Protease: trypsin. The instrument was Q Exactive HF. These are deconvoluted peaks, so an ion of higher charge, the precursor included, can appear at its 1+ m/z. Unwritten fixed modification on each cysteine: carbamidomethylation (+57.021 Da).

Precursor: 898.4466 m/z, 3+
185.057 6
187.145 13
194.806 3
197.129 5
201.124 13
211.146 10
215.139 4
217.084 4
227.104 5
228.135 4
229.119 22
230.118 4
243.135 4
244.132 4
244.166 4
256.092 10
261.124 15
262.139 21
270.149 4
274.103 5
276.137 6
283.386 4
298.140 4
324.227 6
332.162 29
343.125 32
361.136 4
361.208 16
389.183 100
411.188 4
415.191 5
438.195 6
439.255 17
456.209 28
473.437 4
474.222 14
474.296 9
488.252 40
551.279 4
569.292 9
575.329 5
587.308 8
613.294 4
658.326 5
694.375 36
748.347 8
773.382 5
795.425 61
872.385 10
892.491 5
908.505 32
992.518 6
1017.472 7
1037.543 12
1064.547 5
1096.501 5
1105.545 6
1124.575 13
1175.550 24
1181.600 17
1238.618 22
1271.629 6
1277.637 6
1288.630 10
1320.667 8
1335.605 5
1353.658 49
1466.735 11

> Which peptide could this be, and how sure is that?
DSASILWDEPLIDGGSEITGYIVDK (confidence 99%)

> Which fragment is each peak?
b2-H2O	185.057
int(IT-CO)	187.145
int(IT-H2O)	197.129
int(SI)	201.124
int(IT)	215.139
int(EP)	227.104
int(ID)	229.119
int(EI)	243.135
y2-H2O	244.132
b3-H2O	256.092
y2	262.139
b3	274.103
int(PLI)	324.227
b4-H2O	343.125
b4	361.136
y3	361.208
int(PLID)	439.255
b5-H2O	456.209
b5	474.222
y4	474.296
b6-H2O	569.292
b6	587.308
y6	694.375
b7	773.382
y7	795.425
y8	908.505
b9	1017.472
y9	1037.543
b10-H2O	1096.501
y10	1124.575
y11	1181.600
y12	1238.618
y13	1353.658
y14	1466.735

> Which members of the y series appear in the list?
y2, y3, y4, y6, y7, y8, y9, y10, y11, y12, y13 and y14.

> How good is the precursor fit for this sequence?
theoretical_mz=898.4446; error=+2.2 ppm.